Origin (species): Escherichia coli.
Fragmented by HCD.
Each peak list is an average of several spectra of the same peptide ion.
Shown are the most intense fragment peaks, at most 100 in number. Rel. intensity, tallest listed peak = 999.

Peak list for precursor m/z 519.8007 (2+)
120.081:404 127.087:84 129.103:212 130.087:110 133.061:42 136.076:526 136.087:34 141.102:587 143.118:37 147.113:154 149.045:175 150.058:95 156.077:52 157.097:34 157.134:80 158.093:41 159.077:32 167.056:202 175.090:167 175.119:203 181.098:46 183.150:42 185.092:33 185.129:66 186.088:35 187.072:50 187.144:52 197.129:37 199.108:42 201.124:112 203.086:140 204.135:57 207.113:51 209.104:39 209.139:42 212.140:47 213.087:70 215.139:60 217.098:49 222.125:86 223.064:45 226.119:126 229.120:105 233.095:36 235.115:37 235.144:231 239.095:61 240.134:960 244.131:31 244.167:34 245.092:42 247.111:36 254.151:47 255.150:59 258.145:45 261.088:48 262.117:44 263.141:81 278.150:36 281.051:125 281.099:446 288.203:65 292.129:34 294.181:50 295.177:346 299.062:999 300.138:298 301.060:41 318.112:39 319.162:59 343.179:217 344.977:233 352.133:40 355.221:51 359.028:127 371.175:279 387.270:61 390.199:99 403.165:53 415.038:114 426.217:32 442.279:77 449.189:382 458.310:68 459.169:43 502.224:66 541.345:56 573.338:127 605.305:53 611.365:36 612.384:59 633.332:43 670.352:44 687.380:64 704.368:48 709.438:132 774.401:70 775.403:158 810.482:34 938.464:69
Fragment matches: 158.093 -> y1-NH3, 175.119 -> y1, 201.124 -> a2, 229.120 -> b2, 355.221 -> y7²⁺, 442.279 -> y4, 541.345 -> y5, 612.384 -> y6, 709.438 -> y7, 810.482 -> y8
Top candidate: VETPAVVAPR (confidence 90%)
Modified residues: none; Monoisotopic mass: 1037.5869 Da; Protein match: N-acetylmuramoyl-L-alanine amidase AmiB (amiB, P26365); Position in protein: 143-152; Species: Escherichia coli